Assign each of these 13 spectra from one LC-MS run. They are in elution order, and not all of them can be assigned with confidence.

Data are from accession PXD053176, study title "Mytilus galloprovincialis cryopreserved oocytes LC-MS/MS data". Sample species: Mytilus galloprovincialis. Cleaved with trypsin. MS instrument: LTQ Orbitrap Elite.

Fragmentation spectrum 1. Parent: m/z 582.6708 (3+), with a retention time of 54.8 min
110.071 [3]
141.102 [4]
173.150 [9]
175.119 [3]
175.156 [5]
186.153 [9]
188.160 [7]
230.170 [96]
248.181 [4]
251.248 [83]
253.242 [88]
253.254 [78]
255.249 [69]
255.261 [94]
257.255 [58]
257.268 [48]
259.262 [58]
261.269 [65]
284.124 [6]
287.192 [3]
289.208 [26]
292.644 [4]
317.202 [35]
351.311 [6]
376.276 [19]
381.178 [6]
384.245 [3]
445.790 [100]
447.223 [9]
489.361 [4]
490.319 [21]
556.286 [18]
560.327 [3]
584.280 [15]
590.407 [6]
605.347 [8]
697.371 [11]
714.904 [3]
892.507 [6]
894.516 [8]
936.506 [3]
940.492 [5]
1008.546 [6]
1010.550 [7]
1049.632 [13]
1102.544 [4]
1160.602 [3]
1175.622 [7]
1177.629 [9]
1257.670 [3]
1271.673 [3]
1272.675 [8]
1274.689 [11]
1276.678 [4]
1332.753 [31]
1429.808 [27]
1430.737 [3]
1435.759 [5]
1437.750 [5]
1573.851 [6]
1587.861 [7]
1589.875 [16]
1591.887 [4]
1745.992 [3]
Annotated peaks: {"376.276": "y1", "490.319": "y2", "605.347": "y3", "1049.632": "y5", "1332.753": "y8", "1429.808": "y9", "317.202": "b1", "697.371": "b5", "289.208": "a1", "1745.992": "p", "230.170": "tag ion"}
Call: [+229.1629]-SPPADSK[+229.1629]DNK[+229.1629] - moderate

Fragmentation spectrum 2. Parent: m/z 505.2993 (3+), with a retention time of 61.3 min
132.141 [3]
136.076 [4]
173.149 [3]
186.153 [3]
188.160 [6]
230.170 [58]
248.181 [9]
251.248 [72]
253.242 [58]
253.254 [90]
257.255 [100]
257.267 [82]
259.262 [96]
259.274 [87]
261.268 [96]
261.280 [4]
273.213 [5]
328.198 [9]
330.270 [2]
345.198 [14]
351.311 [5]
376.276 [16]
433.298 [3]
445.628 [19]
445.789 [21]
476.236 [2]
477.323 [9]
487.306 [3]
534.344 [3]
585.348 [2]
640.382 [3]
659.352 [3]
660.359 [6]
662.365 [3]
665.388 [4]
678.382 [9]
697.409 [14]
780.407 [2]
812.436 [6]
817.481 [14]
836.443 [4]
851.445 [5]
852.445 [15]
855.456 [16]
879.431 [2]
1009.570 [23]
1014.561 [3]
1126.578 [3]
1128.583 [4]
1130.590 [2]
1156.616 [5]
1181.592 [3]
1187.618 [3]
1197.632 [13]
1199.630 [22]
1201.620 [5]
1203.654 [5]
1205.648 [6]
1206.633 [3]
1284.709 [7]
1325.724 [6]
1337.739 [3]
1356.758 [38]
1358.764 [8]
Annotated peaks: {"376.276": "y1", "477.323": "y2", "640.382": "y3", "697.409": "y4", "812.436": "y5", "585.348": "y6^2+", "345.198": "b1", "817.481": "b3", "136.076": "imm(Y)", "230.170": "tag ion"}
Call: [+229.1629]-DK[+229.1629]DGYTK[+229.1629] - strong
Modifications: a TMT 6/10/11-plex tag on the N-terminus, a TMT 6/10/11-plex tag on K2 and a TMT 6/10/11-plex tag on K7

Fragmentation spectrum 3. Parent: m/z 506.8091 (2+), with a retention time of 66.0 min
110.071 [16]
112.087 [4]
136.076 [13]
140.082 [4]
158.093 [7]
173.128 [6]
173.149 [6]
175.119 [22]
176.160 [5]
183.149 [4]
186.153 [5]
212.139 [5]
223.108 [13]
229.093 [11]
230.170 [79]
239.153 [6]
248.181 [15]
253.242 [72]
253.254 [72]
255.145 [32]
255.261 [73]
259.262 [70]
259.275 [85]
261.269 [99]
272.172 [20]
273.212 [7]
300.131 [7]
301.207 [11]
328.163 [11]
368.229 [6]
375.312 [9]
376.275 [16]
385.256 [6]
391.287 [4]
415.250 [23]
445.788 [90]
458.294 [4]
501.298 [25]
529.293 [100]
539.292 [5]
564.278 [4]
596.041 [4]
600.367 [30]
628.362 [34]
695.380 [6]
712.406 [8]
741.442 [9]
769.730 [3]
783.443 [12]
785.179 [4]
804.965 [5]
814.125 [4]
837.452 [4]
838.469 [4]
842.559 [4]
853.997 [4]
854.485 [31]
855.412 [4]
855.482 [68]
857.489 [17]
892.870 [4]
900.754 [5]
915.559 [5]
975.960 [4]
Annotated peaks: {"175.119": "y1", "272.172": "y2", "385.256": "y3", "712.406": "y6", "301.207": "b1", "415.250": "b2", "529.293": "b3", "628.362": "b4", "741.442": "b5", "158.093": "y1-NH3", "255.145": "y2-NH3", "368.229": "y3-NH3", "695.380": "y6-NH3", "273.212": "a1", "501.298": "a3", "600.367": "a4", "328.163": "internal NNV", "112.087": "imm(R-NH3)", "230.170": "tag ion"}
Call: [+229.1629]-ANNVLPR - strong
Modifications: a TMT 6/10/11-plex tag on the N-terminus

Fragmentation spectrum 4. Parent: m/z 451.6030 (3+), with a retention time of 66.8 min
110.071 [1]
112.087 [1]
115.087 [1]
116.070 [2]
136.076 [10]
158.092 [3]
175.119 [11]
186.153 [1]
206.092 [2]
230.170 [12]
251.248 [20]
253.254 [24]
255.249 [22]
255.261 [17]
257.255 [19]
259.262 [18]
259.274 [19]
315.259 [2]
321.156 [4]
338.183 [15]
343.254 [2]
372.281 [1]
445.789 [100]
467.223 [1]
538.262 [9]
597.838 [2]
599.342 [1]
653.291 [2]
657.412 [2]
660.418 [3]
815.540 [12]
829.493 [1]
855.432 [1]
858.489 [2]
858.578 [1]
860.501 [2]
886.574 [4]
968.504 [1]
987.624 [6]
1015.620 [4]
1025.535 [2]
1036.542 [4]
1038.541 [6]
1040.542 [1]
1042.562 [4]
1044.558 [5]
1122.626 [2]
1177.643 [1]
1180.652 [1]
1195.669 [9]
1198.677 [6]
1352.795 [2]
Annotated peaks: {"175.119": "y1", "338.183": "y2", "467.223": "y3", "538.262": "y4", "653.291": "y5", "343.254": "b1", "815.540": "b3", "886.574": "b4", "1015.620": "b5", "158.092": "y1-NH3", "321.156": "y2-NH3", "315.259": "a1", "858.578": "a4", "987.624": "a5", "1352.795": "p", "112.087": "imm(R-NH3)", "136.076": "imm(Y)", "230.170": "tag ion"}
Call: [+229.1629]-LK[+229.1629]DAEYR - very strong
Modifications: a TMT 6/10/11-plex tag on the N-terminus and a TMT 6/10/11-plex tag on K2; Protein's organism: Mytilus galloprovincialis

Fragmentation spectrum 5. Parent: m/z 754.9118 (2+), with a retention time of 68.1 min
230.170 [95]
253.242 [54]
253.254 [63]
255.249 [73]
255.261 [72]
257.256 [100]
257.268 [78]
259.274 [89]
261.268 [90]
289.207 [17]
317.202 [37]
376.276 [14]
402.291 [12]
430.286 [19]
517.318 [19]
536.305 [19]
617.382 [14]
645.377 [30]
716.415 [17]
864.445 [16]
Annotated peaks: {"376.276": "y1", "536.305": "y2", "864.445": "y5", "317.202": "b1", "430.286": "b2", "517.318": "b3", "645.377": "b4", "716.415": "b5", "289.207": "a1", "402.291": "a2", "617.382": "a4", "230.170": "tag ion"}
Call: [+229.1629]-SLSQAQEC[+57.0215]K[+229.1629] - strong
Modifications: a TMT 6/10/11-plex tag on the N-terminus, carbamidomethylation on C8 and a TMT 6/10/11-plex tag on K9; Protein's organism: Mytilus galloprovincialis

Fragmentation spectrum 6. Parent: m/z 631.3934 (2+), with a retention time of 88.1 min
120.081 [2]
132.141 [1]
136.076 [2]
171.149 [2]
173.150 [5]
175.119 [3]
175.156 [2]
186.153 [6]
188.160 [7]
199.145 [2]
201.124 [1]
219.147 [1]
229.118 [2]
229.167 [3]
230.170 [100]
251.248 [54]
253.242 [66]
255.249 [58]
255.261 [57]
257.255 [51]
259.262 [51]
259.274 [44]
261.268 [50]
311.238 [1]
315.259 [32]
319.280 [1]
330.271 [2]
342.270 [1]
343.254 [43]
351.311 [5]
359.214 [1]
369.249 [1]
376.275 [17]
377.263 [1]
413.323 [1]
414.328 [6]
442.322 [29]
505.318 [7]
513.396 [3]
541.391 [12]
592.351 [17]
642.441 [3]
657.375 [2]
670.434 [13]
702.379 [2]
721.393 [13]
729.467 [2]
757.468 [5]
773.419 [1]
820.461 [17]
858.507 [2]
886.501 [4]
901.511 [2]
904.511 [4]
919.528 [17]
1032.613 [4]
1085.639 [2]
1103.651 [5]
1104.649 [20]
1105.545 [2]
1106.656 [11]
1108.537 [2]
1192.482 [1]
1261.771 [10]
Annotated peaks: {"376.275": "y1", "505.318": "y2", "592.351": "y3", "721.393": "y4", "820.461": "y5", "919.528": "y6", "343.254": "b1", "442.322": "b2", "541.391": "b3", "670.434": "b4", "757.468": "b5", "886.501": "b6", "901.511": "y6-H2O", "315.259": "a1", "414.328": "a2", "513.396": "a3", "642.441": "a4", "729.467": "a5", "1261.771": "p", "230.170": "tag ion"}
Call: [+229.1629]-IVVESEK[+229.1629] - strong
Modifications: a TMT 6/10/11-plex tag on the N-terminus and a TMT 6/10/11-plex tag on K7

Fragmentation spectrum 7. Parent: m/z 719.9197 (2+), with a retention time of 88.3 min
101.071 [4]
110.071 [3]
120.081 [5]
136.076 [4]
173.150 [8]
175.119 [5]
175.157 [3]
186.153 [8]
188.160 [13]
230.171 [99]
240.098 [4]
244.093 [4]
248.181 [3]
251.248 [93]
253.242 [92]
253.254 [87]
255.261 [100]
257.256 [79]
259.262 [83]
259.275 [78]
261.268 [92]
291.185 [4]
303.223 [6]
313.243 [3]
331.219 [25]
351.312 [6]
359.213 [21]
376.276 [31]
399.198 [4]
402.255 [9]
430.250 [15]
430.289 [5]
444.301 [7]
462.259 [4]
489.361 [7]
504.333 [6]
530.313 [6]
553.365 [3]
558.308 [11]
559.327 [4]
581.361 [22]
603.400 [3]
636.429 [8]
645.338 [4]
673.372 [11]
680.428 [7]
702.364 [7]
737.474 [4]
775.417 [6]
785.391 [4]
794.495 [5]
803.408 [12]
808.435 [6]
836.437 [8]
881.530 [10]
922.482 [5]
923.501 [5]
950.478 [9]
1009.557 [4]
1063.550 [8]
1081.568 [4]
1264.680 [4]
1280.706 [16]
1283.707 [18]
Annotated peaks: {"376.276": "y1", "504.333": "y2", "603.400": "y3", "1009.557": "y6", "331.219": "b1", "430.289": "b2", "559.327": "b3", "673.372": "b4", "836.437": "b5", "1063.550": "b7", "303.223": "a1", "808.435": "a5", "101.071": "imm(Q)", "136.076": "imm(Y)", "230.171": "tag ion"}
Call: [+229.1629]-TVENYVQK[+229.1629] - moderate

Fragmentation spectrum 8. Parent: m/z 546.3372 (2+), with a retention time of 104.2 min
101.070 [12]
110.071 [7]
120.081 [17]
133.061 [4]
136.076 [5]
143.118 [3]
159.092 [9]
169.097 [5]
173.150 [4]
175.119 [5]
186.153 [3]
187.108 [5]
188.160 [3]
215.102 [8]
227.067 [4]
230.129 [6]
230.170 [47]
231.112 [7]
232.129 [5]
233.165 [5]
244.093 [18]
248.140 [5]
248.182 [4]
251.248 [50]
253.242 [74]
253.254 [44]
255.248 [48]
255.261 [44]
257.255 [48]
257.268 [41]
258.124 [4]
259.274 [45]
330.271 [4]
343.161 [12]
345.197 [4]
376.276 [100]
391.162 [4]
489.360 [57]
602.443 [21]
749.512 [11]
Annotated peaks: {"376.276": "y1", "489.360": "y2", "602.443": "y3", "749.512": "y4", "343.161": "b3", "120.081": "imm(F)", "230.170": "tag ion"}
Call: [+42.0106]-VNSFLIK[+229.1629] - moderate

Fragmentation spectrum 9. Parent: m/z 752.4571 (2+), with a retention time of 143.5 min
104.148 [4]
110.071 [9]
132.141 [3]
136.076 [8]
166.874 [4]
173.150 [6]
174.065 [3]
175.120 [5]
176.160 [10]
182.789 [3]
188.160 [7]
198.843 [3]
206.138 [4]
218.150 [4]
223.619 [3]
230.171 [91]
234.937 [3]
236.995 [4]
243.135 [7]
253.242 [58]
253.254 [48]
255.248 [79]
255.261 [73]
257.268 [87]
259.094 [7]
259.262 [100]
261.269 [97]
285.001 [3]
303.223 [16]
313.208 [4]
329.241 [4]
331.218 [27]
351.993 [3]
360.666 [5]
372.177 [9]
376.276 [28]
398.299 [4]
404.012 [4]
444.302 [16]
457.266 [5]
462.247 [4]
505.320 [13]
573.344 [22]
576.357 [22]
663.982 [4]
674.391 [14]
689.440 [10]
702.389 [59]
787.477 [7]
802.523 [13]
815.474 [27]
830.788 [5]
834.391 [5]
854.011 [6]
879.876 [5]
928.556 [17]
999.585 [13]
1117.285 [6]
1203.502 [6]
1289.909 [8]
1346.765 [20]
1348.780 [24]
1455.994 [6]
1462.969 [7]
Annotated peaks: {"376.276": "y1", "505.320": "y2", "576.357": "y3", "689.440": "y4", "802.523": "y5", "331.218": "b1", "444.302": "b2", "573.344": "b3", "702.389": "b4", "815.474": "b5", "928.556": "b6", "999.585": "b7", "303.223": "a1", "674.391": "a4", "787.477": "a5", "372.177": "internal IEE", "230.171": "tag ion"}
Call: [+229.1629]-TIEEILAEK[+229.1629] - very strong
Modifications: a TMT 6/10/11-plex tag on the N-terminus and a TMT 6/10/11-plex tag on K9

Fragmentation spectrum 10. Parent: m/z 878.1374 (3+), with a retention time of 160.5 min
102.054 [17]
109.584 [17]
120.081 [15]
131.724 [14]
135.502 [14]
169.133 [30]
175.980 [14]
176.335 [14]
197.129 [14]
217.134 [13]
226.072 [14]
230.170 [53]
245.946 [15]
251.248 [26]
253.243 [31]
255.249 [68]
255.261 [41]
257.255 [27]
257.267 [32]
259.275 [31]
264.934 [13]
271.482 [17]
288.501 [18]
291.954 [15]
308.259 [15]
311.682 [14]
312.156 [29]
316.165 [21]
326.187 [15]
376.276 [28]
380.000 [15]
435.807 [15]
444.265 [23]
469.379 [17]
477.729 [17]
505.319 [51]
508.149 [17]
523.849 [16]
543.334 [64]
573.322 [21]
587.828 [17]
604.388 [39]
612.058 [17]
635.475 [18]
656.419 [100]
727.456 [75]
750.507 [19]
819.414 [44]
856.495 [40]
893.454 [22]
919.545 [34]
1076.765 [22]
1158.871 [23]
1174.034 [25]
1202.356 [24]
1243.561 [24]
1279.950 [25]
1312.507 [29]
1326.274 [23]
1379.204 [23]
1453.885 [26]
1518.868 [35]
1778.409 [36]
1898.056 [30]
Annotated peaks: {"376.276": "y1", "505.319": "y2", "604.388": "y3", "919.545": "y6", "444.265": "b2", "543.334": "b3", "656.419": "b4", "727.456": "b5", "856.495": "b6", "312.156": "internal PVD", "316.165": "internal PFA", "102.054": "imm(E)", "120.081": "imm(F)", "230.170": "tag ion"}
Call: [+229.1629]-DVVIAEC[+57.0215]GSLPVDEPFAVEK[+229.1629] - strong
Modifications: a TMT 6/10/11-plex tag on the N-terminus, carbamidomethylation on C7 and a TMT 6/10/11-plex tag on K20; Protein's organism: Mytilus galloprovincialis

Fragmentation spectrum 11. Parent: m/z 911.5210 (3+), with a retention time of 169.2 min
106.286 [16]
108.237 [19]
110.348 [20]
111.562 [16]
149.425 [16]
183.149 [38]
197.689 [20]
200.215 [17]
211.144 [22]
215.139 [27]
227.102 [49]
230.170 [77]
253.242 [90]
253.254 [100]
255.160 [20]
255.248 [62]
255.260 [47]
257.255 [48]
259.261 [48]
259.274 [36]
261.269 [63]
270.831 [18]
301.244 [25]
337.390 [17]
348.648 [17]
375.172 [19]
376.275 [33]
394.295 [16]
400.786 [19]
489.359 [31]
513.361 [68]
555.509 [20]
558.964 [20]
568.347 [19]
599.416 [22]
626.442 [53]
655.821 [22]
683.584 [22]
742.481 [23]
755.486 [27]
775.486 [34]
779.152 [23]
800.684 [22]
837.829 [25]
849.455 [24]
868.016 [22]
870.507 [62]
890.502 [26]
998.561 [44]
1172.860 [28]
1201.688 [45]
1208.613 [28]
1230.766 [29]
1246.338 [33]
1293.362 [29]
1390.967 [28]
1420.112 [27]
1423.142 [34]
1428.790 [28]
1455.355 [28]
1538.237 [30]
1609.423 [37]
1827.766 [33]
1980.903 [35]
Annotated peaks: {"376.275": "y1", "489.359": "y2", "775.486": "y5", "890.502": "y6", "1201.688": "y9", "513.361": "b3", "626.442": "b4", "755.486": "b5", "870.507": "b6", "998.561": "b7", "301.244": "a1", "230.170": "tag ion"}
Call: [+229.1629]-VLALEDQPPIPEPLTDSAQLK[+229.1629] - very strong
Modifications: a TMT 6/10/11-plex tag on the N-terminus and a TMT 6/10/11-plex tag on K21; Protein's organism: Mytilus galloprovincialis

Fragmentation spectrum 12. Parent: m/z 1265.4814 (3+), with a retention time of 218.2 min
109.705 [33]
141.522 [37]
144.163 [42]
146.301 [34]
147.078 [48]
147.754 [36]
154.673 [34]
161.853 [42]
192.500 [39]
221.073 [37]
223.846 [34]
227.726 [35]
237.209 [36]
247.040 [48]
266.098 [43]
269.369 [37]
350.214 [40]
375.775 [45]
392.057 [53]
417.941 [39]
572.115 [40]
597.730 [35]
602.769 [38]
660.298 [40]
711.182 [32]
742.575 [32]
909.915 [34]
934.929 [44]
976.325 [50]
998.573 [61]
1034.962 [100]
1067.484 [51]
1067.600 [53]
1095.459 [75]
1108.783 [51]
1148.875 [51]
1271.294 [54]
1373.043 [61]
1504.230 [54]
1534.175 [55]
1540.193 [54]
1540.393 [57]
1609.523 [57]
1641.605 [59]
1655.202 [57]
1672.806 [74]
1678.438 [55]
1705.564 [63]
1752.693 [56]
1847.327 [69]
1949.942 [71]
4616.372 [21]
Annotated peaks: -
Call: no reliable match

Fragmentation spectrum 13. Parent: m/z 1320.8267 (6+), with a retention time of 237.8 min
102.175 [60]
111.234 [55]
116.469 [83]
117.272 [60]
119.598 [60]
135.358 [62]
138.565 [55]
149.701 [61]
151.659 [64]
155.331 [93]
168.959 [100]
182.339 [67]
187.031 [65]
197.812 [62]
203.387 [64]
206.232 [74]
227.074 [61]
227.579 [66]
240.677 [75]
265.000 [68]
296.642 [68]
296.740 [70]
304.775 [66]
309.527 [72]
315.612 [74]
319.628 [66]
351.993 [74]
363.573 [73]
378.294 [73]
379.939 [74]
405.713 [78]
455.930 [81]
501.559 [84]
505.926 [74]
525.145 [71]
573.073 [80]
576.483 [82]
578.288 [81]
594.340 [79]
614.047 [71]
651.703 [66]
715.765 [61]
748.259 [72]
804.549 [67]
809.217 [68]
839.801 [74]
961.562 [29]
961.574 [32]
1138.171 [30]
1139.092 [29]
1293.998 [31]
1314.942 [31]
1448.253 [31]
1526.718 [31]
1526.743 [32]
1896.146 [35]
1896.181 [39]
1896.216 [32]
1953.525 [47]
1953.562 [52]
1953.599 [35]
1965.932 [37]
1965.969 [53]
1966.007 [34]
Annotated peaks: -
Call: no peptide assigned